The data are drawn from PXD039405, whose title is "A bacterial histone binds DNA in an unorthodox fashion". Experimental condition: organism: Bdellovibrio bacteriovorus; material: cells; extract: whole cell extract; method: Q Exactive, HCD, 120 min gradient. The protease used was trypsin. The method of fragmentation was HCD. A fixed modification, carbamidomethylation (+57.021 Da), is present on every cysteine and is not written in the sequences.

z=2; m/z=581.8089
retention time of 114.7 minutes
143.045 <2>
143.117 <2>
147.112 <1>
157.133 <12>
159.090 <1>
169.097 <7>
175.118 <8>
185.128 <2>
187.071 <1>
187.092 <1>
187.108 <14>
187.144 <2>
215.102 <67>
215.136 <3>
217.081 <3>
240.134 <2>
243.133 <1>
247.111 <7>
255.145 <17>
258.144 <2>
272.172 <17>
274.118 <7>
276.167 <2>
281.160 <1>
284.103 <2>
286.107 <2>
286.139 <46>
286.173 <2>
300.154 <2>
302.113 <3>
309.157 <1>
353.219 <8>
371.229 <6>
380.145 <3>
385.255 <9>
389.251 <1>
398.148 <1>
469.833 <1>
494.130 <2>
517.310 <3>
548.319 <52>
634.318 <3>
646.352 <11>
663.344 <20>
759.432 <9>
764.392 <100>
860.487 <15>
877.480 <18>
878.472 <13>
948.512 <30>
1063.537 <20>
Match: VDAITDYLPR
Match confidence: very strong
Elemental formula: C52H83N13O17 | Calculated monoisotopic mass: 1161.6030 Da | Bond coverage: 9 of 9 | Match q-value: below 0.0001
Assignments: {"y6": 764.392, "b2": 215.102, "y4": 548.319, "b3": 286.139, "y8": 948.512, "y5": 663.344, "y9": 1063.537, "y7": 877.480, "y2-NH3": 255.145, "y2": 272.172, "a2": 187.108, "int(AI-CO)": 157.133, "y3": 385.255, "y1": 175.118, "int(TDY)": 380.145, "int(TD)": 217.081, "int(AI)": 185.128, "a3": 258.144, "int(DAI)": 300.154, "int(AIT)": 286.173, "int(DA)": 187.071}